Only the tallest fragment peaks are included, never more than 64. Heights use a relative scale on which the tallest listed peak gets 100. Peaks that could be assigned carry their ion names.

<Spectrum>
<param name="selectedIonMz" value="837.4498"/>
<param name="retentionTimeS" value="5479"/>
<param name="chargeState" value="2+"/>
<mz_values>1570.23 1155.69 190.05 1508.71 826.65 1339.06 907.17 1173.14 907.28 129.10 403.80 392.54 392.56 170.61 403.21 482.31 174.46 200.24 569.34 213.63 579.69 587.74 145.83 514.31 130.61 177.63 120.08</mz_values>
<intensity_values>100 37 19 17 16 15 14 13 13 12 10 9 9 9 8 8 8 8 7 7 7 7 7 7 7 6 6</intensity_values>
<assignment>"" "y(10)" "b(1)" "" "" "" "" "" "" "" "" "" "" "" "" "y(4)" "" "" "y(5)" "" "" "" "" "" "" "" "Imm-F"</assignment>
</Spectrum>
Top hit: (ac)-M(ox)DTIFVNLLSPLPR
Reliability: 90%
Monoisotopic mass: 1672.8858 Da; Mass error: -0.5 ppm; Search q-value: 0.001; From protein: Polyprenal reductase (A0A5K4FEU2); Position in protein: 1-14; Species: Schistosoma mansoni

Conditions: The sample was taken from Schistosoma mansoni. For digestion, trypsin was used.